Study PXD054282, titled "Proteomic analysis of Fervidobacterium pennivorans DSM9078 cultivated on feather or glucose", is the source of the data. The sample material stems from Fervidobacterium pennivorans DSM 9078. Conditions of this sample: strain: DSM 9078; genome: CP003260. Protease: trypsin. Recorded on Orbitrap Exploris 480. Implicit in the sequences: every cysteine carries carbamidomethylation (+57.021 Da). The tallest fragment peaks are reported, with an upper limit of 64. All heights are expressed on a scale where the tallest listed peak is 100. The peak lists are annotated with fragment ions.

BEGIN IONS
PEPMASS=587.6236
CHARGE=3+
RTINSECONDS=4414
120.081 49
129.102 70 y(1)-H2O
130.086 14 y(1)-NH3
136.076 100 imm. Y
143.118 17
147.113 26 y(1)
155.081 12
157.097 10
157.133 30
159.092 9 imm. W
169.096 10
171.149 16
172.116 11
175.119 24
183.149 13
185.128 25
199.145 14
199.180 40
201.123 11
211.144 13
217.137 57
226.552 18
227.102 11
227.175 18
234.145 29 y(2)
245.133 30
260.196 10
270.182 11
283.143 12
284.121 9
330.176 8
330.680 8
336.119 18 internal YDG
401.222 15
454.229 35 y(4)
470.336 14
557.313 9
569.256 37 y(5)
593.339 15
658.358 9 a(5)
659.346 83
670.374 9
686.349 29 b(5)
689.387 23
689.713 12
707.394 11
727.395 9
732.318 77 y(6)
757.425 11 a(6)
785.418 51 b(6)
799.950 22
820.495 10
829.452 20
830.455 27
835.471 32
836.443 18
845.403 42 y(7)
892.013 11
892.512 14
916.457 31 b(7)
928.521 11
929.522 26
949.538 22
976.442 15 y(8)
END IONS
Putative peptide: KLWEEVMIYDGYSK
Probability: 0.99
Other candidates: n/a
Monoisotopic mass: 1759.8491 Da; Matched intensity: 40%; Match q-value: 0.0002; From protein: Yip1 domain-containing protein (Ferpe_0444, H9UAP1); Location: 378-391; Measured neutral mass: 1759.849 Da; Stretches of unproven order: K1-E5, G11-Y12